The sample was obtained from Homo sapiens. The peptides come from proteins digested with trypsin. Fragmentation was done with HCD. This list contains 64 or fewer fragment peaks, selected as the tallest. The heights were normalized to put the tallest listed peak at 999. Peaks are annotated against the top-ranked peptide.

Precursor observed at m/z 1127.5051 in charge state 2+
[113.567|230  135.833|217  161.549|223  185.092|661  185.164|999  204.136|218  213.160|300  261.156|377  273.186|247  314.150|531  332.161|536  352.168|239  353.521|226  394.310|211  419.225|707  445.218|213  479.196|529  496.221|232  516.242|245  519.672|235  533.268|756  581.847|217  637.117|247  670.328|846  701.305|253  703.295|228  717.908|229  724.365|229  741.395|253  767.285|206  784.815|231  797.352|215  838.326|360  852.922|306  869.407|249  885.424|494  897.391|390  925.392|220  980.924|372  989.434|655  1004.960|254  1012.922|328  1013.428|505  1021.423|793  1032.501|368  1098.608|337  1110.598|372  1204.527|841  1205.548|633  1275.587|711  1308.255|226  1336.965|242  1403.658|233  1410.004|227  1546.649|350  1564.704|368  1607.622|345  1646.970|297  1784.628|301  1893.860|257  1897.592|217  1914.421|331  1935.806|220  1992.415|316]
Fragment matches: 204.136 [y2+ +GK] | 261.156 [y3+ +G] | 419.225 [y5+ +GT] | 533.268 [y6+ +N] | 670.328 [y7+ +H] | 885.424 [y9+ +TN] | 1032.501 [y10+ +F] | 1204.527 [y12+ +GD] | 1275.587 [y13+ +A] | 1403.658 [y14+ +Q] | 1021.423 [y19++] | 213.160 [b2+ +VI] | 516.242 [y6-NH3+] | 1546.649 [y15-NH3+] | 989.434 [y19-CH4SO++] | 1012.922 [y19-NH3++] | 185.164 [a2+] | 314.150 [int PSF-H2O] | 332.161 [int PSF] | 479.196 [int PSFM[Oxidation]] | 767.285 [int PSFM[Oxidation]C[Carbamidomethyl]Q] | 1013.428 [y19-NH3++ M+1]
Proposed peptide: VIPSFM[Oxidation]C[Carbamidomethyl]QAGDFTNHNGTGGK
Est. probability: 99%
PTMs: oxidation on M6 and carbamidomethylation on C7; Formula: C95H144N28O32S2; Theoretical neutral mass: 2252.9943 Da; Explained intensity: 49%; Backbone bonds with an ion: 11 of 20; From protein: Peptidyl-prolyl cis-trans isomerase F, mitochondrial (PPIF, P30405); Residues: 98-118; Precursor neutral mass: 2252.996 Da